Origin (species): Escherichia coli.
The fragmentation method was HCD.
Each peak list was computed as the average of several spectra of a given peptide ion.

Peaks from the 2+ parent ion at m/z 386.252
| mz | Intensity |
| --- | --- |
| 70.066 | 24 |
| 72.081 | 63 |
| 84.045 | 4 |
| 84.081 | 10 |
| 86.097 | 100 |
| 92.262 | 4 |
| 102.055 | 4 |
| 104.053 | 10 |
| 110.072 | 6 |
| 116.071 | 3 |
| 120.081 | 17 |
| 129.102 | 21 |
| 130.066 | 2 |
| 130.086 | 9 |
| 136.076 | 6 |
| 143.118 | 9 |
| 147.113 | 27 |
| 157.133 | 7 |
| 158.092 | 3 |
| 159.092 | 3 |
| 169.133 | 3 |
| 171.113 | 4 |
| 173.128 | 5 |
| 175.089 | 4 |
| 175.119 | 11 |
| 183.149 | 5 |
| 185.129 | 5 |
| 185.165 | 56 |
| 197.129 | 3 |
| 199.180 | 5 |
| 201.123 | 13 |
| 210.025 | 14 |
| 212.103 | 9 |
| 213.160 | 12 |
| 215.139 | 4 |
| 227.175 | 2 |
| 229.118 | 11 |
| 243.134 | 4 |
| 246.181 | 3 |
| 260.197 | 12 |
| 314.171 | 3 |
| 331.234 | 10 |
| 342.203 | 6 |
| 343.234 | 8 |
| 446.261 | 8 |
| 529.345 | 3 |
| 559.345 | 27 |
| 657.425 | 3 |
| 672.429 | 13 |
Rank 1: VLLDALK (0.99)
Elemental formula: C36H66N8O10
Bonds covered: 6 of 6
Protein's organism: Escherichia coli
Order taken from the database: none
Identified fragments:
ion	m/z
Imm-L/I	86.097
Imm-V	72.081
a2	185.165
y5	559.345
y1	147.113
y1-H2O	129.102
y6	672.429
internal-LD-CO	201.123
b2	213.160
y2	260.197
internal-LD	229.118
y3	331.234
Imm-K-NH3	84.081
y1-NH3	130.086
y4	446.261
internal-AL-CO	157.133
internal-LLD	342.203
internal-LL-CO	199.180
internal-AL	185.129
internal-LL	227.175